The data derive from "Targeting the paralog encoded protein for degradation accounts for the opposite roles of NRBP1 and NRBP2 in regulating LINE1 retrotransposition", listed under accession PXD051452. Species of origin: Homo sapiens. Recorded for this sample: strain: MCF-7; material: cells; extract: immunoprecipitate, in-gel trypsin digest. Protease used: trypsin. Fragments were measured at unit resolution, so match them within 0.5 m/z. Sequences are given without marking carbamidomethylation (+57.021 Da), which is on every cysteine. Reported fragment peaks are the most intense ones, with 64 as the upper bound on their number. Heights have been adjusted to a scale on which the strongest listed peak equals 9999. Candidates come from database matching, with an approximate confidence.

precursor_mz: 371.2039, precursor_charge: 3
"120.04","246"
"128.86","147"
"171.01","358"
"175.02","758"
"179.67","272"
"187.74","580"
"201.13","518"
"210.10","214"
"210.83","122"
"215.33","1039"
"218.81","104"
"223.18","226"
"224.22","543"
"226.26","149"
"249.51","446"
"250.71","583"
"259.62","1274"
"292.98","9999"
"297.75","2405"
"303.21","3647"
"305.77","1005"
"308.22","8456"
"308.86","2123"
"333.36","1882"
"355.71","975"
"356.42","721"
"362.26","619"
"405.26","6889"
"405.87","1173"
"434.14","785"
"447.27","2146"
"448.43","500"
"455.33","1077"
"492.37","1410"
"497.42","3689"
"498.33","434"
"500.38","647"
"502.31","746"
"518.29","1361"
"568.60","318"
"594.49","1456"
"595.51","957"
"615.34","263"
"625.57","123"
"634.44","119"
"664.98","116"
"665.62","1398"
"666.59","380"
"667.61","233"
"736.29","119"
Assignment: KPSSPPEELK - medium, 65%
Precursor neutral mass: 1110.590 Da
Peaks accounted for: 226.26 b2, 249.51 b5++, 297.75 b6++, 308.22 y5++, 362.26 b7++, 492.37 y9++, 497.42 b5, 498.33 b5 M+1, 500.38 y4-H2O, 518.29 y4, 594.49 b6, 615.34 y5